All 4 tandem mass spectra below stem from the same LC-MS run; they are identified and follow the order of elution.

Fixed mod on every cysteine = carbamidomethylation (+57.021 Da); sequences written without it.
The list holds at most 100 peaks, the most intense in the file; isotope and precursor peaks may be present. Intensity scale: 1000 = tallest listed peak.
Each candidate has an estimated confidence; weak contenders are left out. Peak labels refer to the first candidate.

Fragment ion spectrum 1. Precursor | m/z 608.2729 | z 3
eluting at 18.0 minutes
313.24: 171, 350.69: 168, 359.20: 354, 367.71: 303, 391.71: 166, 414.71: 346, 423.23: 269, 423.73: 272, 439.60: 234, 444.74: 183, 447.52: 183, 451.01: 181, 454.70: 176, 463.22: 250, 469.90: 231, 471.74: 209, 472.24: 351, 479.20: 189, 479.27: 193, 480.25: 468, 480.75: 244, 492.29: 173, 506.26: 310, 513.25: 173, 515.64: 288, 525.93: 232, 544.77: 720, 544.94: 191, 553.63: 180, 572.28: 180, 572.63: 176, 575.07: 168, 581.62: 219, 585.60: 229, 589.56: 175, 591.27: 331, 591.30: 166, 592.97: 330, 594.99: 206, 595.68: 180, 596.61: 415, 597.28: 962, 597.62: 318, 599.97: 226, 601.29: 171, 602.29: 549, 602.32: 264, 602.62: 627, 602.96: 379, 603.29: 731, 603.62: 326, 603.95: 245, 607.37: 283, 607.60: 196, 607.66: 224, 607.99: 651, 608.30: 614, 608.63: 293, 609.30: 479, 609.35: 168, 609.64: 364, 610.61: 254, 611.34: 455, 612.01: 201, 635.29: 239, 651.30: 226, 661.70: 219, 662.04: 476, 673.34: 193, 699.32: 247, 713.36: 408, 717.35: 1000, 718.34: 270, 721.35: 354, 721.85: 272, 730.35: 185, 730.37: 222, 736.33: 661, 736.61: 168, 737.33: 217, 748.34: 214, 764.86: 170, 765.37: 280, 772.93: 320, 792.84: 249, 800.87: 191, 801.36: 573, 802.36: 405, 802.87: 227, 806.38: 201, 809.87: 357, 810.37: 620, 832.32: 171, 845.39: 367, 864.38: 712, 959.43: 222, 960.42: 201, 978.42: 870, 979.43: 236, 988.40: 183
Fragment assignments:
y3 +NCW: 479.27
y4 +R: 635.29
y5 +T: 736.33
y6 +Q: 864.38
y7 +N: 978.42
b3 +DSR: 359.20
b4 +F: 506.26
b5 +P: 603.29
b6 +N: 717.35
b7 +Q: 845.39
b7^2: 423.23
b8 +N: 959.43
b8^2: 480.25
b10^2 +QT: 594.99
b13^2 +RNC: 809.87
b6-H2O: 699.32
parent-H2O^3: 602.62
y7 13C: 979.43
Match: DSRFPNQNQTRNCW
Est. probability: 0.99
Formula: C75H111N27O25S
Precursor mass error: +0.2 ppm
Explained intensity: 26%
Protein: Cytochrome c oxidase subunit 6B1 (COX6B1, P14854)
Residues whose order the peaks leave open: D1-R3, N12-C13

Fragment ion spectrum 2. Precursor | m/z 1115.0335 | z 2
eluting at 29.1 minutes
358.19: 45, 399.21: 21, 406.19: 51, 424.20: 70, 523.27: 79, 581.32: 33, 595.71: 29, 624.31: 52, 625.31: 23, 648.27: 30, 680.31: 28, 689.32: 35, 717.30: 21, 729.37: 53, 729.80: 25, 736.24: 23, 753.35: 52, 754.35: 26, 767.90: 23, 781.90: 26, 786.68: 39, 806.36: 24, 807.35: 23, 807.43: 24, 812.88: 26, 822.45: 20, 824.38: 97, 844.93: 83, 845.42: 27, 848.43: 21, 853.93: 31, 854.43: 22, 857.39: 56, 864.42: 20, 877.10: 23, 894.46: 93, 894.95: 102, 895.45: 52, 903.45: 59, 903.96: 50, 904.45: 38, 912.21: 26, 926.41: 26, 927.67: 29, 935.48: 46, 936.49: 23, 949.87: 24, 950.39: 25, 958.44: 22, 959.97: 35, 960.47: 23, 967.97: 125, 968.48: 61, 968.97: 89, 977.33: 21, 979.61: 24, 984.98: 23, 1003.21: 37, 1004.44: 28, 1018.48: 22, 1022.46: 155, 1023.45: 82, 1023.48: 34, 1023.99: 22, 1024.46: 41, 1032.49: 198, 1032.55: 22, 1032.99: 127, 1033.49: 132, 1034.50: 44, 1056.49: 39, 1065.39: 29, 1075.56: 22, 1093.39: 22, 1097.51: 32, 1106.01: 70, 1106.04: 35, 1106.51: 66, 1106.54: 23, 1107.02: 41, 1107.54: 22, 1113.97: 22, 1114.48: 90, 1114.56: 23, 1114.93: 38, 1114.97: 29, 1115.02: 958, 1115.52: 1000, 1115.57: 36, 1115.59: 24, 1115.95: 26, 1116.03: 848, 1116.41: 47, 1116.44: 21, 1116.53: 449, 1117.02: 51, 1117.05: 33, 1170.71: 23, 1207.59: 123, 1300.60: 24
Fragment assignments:
y3 +EEF: 424.20
y4 +V: 523.27
y5 +T: 624.31
y6 +E: 753.35
y7 +A: 824.38
y9 +PT: 1022.46
b4: 399.21
b8: 822.45
b9 +I: 935.48
b12 +GNT: 1207.59
b19^2: 967.97
b20^2 +E: 1032.49
y3-H2O: 406.19
y7-H2O: 806.36
b7-H2O: 689.32
parent-H2O^2: 1106.01
y5 13C: 625.31
y6 13C: 754.35
b9 13C: 936.49
y9 13C: 1023.45
Match: VLVSGNHDIGNTPTAETVEEF
Est. probability: 0.99
Formula: C96H149N25O36
Precursor mass error: -3.3 ppm
Explained intensity: 18%
Protein: Serine/threonine-protein phosphatase CPPED1 (CPPED1, Q9BRF8)
Residues whose order the peaks leave open: V1-S4, G5-D8, G10-T12, P13-T14

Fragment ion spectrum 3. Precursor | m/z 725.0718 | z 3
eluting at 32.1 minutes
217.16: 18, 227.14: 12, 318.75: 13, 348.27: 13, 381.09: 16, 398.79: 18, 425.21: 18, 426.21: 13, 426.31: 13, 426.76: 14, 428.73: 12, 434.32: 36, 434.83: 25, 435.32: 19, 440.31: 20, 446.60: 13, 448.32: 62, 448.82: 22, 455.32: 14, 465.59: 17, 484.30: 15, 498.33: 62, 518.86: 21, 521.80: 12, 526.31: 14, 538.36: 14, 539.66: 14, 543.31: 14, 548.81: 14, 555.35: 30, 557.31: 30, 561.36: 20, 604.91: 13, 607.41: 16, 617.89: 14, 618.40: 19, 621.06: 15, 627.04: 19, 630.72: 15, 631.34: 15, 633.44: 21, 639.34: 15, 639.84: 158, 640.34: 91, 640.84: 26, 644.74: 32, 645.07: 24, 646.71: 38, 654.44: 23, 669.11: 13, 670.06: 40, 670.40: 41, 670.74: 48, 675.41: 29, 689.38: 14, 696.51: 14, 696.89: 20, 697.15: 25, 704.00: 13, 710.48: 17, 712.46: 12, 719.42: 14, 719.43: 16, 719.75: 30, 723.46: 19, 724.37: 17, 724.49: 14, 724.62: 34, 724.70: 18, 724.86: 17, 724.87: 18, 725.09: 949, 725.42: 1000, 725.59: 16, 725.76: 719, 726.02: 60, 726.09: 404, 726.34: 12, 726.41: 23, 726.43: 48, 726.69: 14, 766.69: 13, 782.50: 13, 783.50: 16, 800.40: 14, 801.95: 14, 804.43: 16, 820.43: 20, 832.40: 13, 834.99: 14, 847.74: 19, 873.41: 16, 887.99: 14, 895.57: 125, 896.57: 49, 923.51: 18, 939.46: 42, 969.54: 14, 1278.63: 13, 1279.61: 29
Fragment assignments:
b3^2 +REF: 217.16
b8^2: 526.31
b10 +VQ: 1278.63
b15^2: 873.41
b10^2 or y12^2: 639.84
y9 or b7: 895.57
parent-H2O^3: 719.42
Match: REFSDFIRVQLISGPPAKL
Est. probability: 0.90
Formula: C100H161N27O27
Precursor mass error: -5.5 ppm
Explained intensity: 7%
Protein: Structural maintenance of chromosomes flexible hinge domain-containing protein 1 (SMCHD1, A6NHR9)
Residues whose order the peaks leave open: R1-F3, S4-R8, V9-Q10, L11-P15, P16-L19

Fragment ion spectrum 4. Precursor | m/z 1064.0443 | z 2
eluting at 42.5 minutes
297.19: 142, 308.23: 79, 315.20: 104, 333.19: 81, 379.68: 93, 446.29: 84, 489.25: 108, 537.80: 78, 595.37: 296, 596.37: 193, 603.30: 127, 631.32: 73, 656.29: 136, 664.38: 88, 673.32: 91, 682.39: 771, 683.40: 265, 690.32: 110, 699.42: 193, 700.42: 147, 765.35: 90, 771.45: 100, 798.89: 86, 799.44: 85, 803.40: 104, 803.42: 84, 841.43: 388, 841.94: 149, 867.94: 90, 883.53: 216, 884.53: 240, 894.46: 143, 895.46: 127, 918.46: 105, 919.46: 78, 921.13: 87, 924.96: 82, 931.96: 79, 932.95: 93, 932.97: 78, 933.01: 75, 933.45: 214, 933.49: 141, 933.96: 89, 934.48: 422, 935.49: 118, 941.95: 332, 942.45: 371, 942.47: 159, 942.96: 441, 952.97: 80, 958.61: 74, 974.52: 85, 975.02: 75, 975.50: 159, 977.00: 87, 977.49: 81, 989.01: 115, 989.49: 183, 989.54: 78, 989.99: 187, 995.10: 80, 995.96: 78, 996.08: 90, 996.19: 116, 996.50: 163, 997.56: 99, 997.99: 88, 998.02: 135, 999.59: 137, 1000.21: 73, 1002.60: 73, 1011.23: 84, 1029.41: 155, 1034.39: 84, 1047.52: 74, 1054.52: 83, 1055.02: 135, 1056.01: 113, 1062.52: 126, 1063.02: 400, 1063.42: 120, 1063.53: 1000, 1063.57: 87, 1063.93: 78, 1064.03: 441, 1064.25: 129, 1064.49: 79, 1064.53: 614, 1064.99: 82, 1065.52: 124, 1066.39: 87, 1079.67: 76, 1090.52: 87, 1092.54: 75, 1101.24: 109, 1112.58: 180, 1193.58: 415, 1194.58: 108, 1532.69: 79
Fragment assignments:
y4: 446.29
y8: 934.48
y14: 1532.69
b6: 595.37
b7 +S: 682.39
b9 +PD: 894.46
b11 +PT: 1092.54
b12 +T: 1193.58
b7-H2O: 664.38
parent-H2O^2: 1055.02
b7 13C: 683.40
y8 13C: 935.49
b12 13C: 1194.58
Match: VTSPPLSPDPTTPDYINSLL
Est. probability: 0.90
Formula: C96H151N21O33
Precursor mass error: -2.0 ppm
Explained intensity: 19%
Protein: Dihydropyrimidinase-related protein 3 (DPYSL3, Q14195)
Residues whose order the peaks leave open: V1-L6, P8-D9, P10-T11, P13-I16, N17-L20

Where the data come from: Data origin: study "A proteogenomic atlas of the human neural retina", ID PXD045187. Sampled organism(s): Homo sapiens. Proteolytic enzyme: chymotrypsin. Instrument: timsTOF Pro 2. MS2 resolution: low (0.5 m/z tolerance).